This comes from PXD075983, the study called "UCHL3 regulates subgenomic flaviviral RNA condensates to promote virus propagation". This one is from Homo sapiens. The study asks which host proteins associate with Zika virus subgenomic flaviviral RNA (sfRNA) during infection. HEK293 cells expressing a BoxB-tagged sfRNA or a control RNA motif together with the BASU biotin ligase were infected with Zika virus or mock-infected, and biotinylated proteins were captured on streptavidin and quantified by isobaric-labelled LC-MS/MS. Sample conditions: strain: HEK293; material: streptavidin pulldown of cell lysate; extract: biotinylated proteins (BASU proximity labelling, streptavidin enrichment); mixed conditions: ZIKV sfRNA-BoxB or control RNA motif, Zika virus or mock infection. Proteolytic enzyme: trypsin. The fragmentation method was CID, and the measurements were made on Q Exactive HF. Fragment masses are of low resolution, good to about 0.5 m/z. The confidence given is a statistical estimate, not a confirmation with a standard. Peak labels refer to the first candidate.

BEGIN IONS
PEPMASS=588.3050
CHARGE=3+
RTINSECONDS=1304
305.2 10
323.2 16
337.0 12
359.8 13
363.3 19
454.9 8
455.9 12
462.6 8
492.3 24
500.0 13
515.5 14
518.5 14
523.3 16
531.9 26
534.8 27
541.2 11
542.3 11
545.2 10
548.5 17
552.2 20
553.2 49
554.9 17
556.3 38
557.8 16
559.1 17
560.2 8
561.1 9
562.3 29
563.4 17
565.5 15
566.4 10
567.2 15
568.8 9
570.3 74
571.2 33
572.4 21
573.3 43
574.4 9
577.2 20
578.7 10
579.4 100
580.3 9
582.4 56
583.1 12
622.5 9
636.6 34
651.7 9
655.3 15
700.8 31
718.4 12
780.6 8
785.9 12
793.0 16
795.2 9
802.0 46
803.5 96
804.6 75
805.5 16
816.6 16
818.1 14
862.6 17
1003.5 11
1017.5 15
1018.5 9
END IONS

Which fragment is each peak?
337.0 -> b4(2+), 363.3 -> y3, 492.3 -> y4, 523.3 -> b8(2+), 582.4 -> precursor-H2O(3+), 636.6 -> b10(2+), 700.8 -> b11(2+), 718.4 -> y6, 795.2 -> b13(2+), 862.6 -> y8

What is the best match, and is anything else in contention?
(tmtpro)-RPGGTQGSPEETSR, probability 0.99

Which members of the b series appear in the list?
b4, b8, b10, b11 and b13.

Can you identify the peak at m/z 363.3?
m/z 363.3 is identified as y3, representing the last 3 residues (TSR), charge 1+.

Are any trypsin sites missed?
No site was missed.